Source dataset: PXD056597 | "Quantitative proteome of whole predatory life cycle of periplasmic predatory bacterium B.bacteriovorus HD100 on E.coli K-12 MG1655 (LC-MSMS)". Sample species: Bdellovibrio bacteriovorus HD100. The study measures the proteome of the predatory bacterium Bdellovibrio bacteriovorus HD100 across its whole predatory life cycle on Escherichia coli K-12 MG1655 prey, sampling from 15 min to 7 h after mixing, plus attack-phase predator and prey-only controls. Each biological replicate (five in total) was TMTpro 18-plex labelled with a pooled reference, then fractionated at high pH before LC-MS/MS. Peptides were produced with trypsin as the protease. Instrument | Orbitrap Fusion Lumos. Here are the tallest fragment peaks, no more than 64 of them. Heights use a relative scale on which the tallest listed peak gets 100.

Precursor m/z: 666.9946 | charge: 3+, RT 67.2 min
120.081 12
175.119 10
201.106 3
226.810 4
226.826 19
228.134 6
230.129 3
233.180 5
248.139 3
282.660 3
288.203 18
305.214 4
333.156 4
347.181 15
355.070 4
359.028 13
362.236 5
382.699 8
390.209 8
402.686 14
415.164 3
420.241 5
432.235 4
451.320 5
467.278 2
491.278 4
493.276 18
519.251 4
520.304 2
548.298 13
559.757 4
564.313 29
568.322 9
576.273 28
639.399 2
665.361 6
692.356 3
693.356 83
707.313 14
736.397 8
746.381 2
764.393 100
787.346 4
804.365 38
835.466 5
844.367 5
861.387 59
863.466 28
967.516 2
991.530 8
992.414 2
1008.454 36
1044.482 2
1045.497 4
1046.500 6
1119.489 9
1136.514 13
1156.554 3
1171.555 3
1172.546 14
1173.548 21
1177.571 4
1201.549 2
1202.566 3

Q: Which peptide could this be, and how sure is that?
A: [+304.2071]-GMAEAVQFGPMGEQSR
Confidence: near certain, 99%
Competing matches: none found

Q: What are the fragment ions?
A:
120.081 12 imm. F
175.119 10 y1+
201.106 3 unknown
226.810 4 unknown
226.826 19 unknown
228.134 6 int(VQ)
230.129 3 unknown
233.180 5 unknown
248.139 3 unknown
282.660 3 unknown
288.203 18 unknown
305.214 4 tag ion
333.156 4 int(QFG)
347.181 15 unknown
355.070 4 unknown
359.028 13 unknown
362.236 5 b1+
382.699 8 unknown
390.209 8 y3+
402.686 14 y7++
415.164 3 int(PMGE)
420.241 5 unknown
432.235 4 unknown
451.320 5 unknown
467.278 2 unknown
491.278 4 unknown
493.276 18 b2+
519.251 4 y4+
520.304 2 unknown
548.298 13 unknown
559.757 4 y10-H2O++
564.313 29 b3+
568.322 9 unknown
576.273 28 y5+
639.399 2 unknown
665.361 6 a4+
692.356 3 unknown
693.356 83 b4+
707.313 14 y6+
736.397 8 a5+
746.381 2 b5-H2O+
764.393 100 b5+
787.346 4 y7-NH3+
804.365 38 y7+
835.466 5 a6+
844.367 5 y8-NH3+
861.387 59 y8+
863.466 28 b6+
967.516 2 unknown
991.530 8 unknown
992.414 2 unknown
1008.454 36 y9+
1044.482 2 unknown
1045.497 4 unknown
1046.500 6 unknown
1119.489 9 y10-NH3+
1136.514 13 y10+
1156.554 3 unknown
1171.555 3 unknown
1172.546 14 unknown
1173.548 21 unknown
1177.571 4 unknown
1201.549 2 unknown
1202.566 3 unknown